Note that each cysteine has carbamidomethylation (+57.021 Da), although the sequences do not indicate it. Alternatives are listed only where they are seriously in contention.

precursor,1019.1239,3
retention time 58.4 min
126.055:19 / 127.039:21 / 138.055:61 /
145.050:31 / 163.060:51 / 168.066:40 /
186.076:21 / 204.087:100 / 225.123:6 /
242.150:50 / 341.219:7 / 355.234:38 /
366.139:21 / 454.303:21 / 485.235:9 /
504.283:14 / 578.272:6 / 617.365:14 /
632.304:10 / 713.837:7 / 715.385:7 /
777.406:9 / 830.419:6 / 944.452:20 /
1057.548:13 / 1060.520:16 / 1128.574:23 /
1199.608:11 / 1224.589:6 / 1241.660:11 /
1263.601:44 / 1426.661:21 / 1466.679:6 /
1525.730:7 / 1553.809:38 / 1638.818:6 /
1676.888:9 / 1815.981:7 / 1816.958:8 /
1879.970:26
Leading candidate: IQIVYPN(HexNAc2Hex6)GTLAM(ox)NAR - 90%
Precursor error: +0.9 ppm; Bonds covered: 5 of 14; Neutral mass: 3054.350 Da; Residues whose order the peaks leave open: I1-Q2, P6-L10, A11-R15
Assigned peaks: {"y5": 578.27, "y10": 1060.52, "b2 +IQ": 242.15, "b3 +I": 355.23, "b4 +V": 454.30, "b5 +Y": 617.37, "b2-NH3": 225.12, "HexNAc fragment oxonium": 138.06, "HexNAc-2H2O oxonium": 168.07, "HexNAc-H2O oxonium": 186.08, "HexNAc oxonium": 204.09, "HexHexNAc oxonium": 366.14, "Y0": 1676.89, "Y1": 1879.97, "QIV internal": 341.22, "QIVY internal": 504.28}

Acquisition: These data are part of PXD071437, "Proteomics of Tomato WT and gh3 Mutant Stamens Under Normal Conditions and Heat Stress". Taxon: Solanum lycopersicum. Sample conditions: strain: Micro-Tom; material: stamens from 10 mm floral buds. Digestion: trypsin. Instrument used: Q Exactive.